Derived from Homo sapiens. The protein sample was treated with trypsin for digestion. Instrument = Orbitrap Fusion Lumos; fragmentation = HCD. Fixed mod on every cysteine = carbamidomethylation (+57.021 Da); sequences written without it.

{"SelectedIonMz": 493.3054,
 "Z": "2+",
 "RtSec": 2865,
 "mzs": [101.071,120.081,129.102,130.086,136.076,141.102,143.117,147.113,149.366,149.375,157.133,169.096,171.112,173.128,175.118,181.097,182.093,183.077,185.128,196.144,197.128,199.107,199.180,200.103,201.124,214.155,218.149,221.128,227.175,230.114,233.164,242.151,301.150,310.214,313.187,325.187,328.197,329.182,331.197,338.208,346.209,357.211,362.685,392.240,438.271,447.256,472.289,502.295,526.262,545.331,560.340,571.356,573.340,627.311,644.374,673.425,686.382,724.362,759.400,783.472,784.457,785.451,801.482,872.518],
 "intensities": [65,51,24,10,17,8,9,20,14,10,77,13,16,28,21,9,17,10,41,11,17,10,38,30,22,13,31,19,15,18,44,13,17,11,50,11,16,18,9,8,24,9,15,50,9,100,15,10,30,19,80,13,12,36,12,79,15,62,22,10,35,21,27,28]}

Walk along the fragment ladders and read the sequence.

Precursor neutral mass is 984.596 Da (m/z 493.3054, charge state 2+).

From a start of water plus a proton (19.018), the y ions read from the C-terminal end:
y1 147.113: +128.095 = K
y2 218.149: +71.036 = A
y3 346.209: +128.060 = Q
y4 447.256: +101.047 = T
y5 560.340: +113.084 = L/I
y6 673.425: +113.085 = L/I
y7 801.482: +128.057 = Q
y8 872.518: +71.036 = A
Remainder from the last y ion to MH+: 113.09 = L/I

b series (read from the N-terminus; start 1.007, a proton):
b2 185.128: +184.121 = maybe A + L/I; order not shown
b3 313.187: +128.059 = Q

LAQLITQAK is the matched peptide, and its calculated mass is 984.597 Da. These steps cannot tell L from I.

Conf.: 0.99
Assignments: immonium Q = 101.071, y1-H2O = 129.102, y1-NH3 = 130.086, y1 = 147.113, a2 = 157.133, b2 = 185.128, int. LI-CO = 199.180, int. AQ = 200.103, y2-NH3 = 201.124, int. QL-CO = 214.155, y2 = 218.149, int. LI = 227.175, int. TQ = 230.114, int. QL = 242.151, int. TQA = 301.150, b3 = 313.187, y3-H2O = 328.197, y3-NH3 = 329.182, y3 = 346.209, y7-H2O++ = 392.240, y4 = 447.256, y5 = 560.340, y6 = 673.425, y7-H2O = 783.472, y7-NH3 = 784.457, y7 = 801.482, y8 = 872.518